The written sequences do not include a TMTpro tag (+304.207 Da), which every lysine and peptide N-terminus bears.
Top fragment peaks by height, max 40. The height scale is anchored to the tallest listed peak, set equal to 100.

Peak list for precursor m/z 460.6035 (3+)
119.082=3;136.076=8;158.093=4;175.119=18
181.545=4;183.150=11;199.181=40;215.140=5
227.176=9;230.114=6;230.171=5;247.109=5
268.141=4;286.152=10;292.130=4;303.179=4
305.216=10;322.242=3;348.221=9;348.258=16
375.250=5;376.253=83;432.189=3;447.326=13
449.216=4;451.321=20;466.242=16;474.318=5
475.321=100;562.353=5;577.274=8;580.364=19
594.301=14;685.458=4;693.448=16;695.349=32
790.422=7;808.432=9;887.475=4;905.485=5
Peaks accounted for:
475.321 b2
376.253 b1
695.349 y5
175.119 y1
348.258 a1
466.242 y3
594.301 y4
447.326 a2
286.152 y2-NH3
305.216 tag ion
808.432 y6
577.274 y4-NH3
136.076 imm. Y
790.422 y6-H2O
230.114 int(TQ)
905.485 y7
215.140 int(LT)
303.179 y2
158.093 y1-NH3
449.216 y3-NH3
887.475 y7-H2O
292.130 int(QY)
685.458 b4
Proposed sequence: AVPLTQYQR
ID confidence: 0.99
Mass error: -0.5 ppm
Bond coverage: 8 of 8
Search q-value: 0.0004
Species: Mus musculus
Precursor neutral mass: 1378.789 Da

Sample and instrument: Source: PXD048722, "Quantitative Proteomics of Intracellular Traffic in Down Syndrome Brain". Origin (species): Mus musculus. Cortex synaptic (Triton-insoluble) fraction; urea/thiourea extraction, barocycler trypsin digestion, TMTpro 16plex labelling, high-pH reversed-phase fractionation with concatenation; nanoLC C18 on Orbitrap Eclipse with FAIMS (CV -45/-60/-75), HCD MS2. Sample conditions: strain: Ts65Dn x B6C3F1 offspring; material: cerebral cortex synaptic fraction; extract: Triton-insoluble synaptic fraction. Peptides were generated by digestion with trypsin.